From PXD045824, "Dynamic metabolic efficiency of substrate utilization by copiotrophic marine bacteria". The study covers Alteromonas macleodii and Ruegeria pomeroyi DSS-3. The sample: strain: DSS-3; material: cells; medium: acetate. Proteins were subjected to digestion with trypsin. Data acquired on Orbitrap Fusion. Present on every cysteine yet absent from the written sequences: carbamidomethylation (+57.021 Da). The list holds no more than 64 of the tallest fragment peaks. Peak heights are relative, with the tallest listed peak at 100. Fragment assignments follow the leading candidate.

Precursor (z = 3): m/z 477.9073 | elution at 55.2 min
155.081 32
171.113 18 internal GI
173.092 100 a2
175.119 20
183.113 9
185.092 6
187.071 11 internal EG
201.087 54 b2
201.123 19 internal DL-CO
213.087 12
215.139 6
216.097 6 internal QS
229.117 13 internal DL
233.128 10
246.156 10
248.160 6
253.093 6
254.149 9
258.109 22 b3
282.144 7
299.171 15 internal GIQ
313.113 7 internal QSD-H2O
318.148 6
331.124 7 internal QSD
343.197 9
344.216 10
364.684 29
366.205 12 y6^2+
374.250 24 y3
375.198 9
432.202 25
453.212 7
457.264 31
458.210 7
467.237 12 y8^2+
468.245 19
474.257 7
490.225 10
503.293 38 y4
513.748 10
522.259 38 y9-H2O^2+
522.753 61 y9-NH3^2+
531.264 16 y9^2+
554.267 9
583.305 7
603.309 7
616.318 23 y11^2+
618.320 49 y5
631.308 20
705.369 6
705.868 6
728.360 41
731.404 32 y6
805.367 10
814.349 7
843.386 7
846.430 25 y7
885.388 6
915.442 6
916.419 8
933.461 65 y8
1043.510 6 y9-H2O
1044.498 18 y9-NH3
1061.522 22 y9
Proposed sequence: AEGIQSDLDEARK
Match confidence: 99%
Also possible: nothing close
Calculated mass: 1430.7001 Da
Error: -0.0 ppm
Bond coverage: 9 of 12
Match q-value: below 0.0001
Species: Ruegeria pomeroyi
Order not fixed by the main ion series: A1-E2, A11-K13
Another precursor seems to contribute: NARPDMEALPCR [z=3] - y1 175.119, y3 432.202, b5 554.267, b7 814.349, b8 885.388